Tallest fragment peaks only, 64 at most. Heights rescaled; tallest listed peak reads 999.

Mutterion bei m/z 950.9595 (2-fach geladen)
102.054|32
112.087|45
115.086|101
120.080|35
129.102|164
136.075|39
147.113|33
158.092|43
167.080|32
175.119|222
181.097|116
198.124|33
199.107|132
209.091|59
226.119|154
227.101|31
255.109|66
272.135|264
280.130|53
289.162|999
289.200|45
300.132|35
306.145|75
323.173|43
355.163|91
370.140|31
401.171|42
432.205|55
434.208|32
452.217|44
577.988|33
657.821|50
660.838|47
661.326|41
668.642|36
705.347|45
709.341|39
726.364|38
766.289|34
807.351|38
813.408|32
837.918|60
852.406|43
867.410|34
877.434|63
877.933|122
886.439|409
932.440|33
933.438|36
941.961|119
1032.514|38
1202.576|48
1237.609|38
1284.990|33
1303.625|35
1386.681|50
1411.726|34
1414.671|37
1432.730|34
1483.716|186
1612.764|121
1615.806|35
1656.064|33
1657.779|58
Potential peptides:
* EPPQETNRPFSTLDNR [99%]
Modifications: none
Formula: C80H125N25O29
Error: -1.6 ppm
Order not shown by the fragments: P3-Q4, T6-P9, S11-D14
Identified fragments: 175.119 is y1 | 289.162 is y2 | 705.347 is y6 | 852.406 is y7 | 660.838 is y11^2 | 837.918 is y14^2 | 886.439 is y15^2 | 227.101 is b2 | 452.217 is b4 | 1612.764 is b14 | 158.092 is y1-NH3 | 272.135 is y2-NH3 | 932.440 is y8-NH3 | 1202.576 is y10-NH3 | 1303.625 is y11-NH3 | 1657.779 is y14-NH3 | 877.434 is y15-H2O^2 | 877.933 is y15-NH3^2 | 209.091 is b2-H2O | 306.145 is b3-H2O | 434.208 is b4-H2O | 102.054 is a1 | 199.107 is a2 | 941.961 is p-H2O^2 | 198.124 is PQ-CO internal | 226.119 is PQ internal | 323.173 is PPQ internal | 355.163 is PQE internal | 112.087 is R-NH3 immonium | 120.080 is F immonium | 933.438 is y8-NH3 isotope

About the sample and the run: The sample: run type: standard. The fragments were produced by HCD. No biological sample was used; the peptides were synthesised.